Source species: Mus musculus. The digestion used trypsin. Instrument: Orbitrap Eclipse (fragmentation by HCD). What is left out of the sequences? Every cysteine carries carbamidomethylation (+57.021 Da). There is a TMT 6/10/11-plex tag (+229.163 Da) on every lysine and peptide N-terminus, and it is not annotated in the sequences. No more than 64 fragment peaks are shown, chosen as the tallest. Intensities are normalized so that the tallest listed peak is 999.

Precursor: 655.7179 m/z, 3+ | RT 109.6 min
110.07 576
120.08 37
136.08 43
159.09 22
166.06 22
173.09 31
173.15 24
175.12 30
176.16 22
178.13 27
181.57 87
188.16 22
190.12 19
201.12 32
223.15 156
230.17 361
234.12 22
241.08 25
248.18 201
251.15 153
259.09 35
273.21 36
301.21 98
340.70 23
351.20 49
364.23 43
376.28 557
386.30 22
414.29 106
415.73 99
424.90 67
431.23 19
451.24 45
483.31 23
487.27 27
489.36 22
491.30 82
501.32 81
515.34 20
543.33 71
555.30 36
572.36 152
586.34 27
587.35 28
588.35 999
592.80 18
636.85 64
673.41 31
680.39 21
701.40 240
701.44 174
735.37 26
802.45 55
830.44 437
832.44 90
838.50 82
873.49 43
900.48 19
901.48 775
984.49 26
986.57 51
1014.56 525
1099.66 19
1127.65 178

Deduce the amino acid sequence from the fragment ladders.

For the precursor at m/z 655.7179 in charge state 3+, the neutral mass is 1964.132 Da.

y ladder (C-terminus first), start = water + proton (19.018):
y1 376.28: +357.26 = K(+229.16)
y2 491.30: +115.02 = D
y3 588.35: +97.05 = P
y4 701.44: +113.09 = L/I
y5 838.50: +137.06 = H
Final y -> MH+: 1126.64 = an unresolved gap

Start at 1.007 (a proton) and follow the b series from the N-terminus:
b1 301.21: +300.20 = A with the terminal +229.16
b2 414.29: +113.08 = L/I
b3 501.32: +87.03 = S
b4 572.36: +71.04 = A
b5 701.40: +129.04 = E
b6 830.44: +129.04 = E
b7 901.48: +71.04 = A
b8 1014.56: +113.08 = L/I
b9 1127.65: +113.09 = L/I

Sequence matched: ALSAEEALIHLPDK (theoretical mass 1964.135 Da). The ladders do not distinguish L from I.

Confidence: confident, 99%
Labelled peaks: y1 = 376.28, y2 = 491.30, y3 = 588.35, y4 = 701.44, y5 = 838.50, b1 = 301.21, b2 = 414.29, b3 = 501.32, b4 = 572.36, b5 = 701.40, b6 = 830.44, b7 = 901.48, b8 = 1014.56, b9 = 1127.65, b3-H2O = 483.31, b11-H2O 2+ = 680.39, a1 = 273.21, a2 = 386.30, a5 = 673.41, a6 = 802.45, a7 = 873.49, a8 = 986.57, a9 = 1099.66, int LS = 201.12, int IH-CO = 223.15, int EE-H2O = 241.08, int IH = 251.15, int EE = 259.09, int LIH = 364.23, imm(H) = 110.07, intact tag = 230.17